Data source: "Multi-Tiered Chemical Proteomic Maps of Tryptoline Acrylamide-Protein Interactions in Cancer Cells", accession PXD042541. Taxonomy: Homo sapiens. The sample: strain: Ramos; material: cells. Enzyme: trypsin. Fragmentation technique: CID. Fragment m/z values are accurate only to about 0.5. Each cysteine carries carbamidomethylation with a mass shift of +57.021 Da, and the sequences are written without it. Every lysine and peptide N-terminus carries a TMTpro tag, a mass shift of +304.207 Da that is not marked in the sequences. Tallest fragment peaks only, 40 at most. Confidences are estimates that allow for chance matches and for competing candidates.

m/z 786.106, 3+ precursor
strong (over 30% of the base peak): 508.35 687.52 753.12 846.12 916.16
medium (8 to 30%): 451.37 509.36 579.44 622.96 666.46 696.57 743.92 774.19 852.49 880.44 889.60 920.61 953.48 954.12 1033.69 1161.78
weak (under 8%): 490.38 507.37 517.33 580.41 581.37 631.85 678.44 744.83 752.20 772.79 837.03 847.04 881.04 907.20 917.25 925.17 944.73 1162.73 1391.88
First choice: EIMEILQTELGESAGK
Probability correct: 0.99
Modifications: only the fixed ones | Share of listed intensity explained: 86% | Backbone bonds with an ion: 11 of 15 | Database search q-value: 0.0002 | Taxon: Homo sapiens | Residues the ladder does not order: E1-M3, E4-I5, G11-E12
Explained peaks:
508.35  y_2
916.16  b_14-H2O²⁺
753.12  b_10²⁺
846.12  b_12²⁺
687.52  b_9-H2O²⁺
579.44  y_3
451.37  y_1
889.60  b_13²⁺
666.46  y_4
696.57  b_9²⁺
920.61  b_5
1161.78  b_7
852.49  y_6
509.36  y_2 iso1
880.44  b_13-H2O²⁺
622.96  b_8-H2O²⁺
1033.69  b_6
743.92  b_10-H2O²⁺
631.85  b_8²⁺
1391.88  b_9
837.03  b_12-H2O²⁺
580.41  y_3 iso1
490.38  y_2-H2O
1162.73  b_7 iso1
678.44  b_3
517.33  b_6²⁺
944.73  b_15-H2O²⁺
925.17  b_14²⁺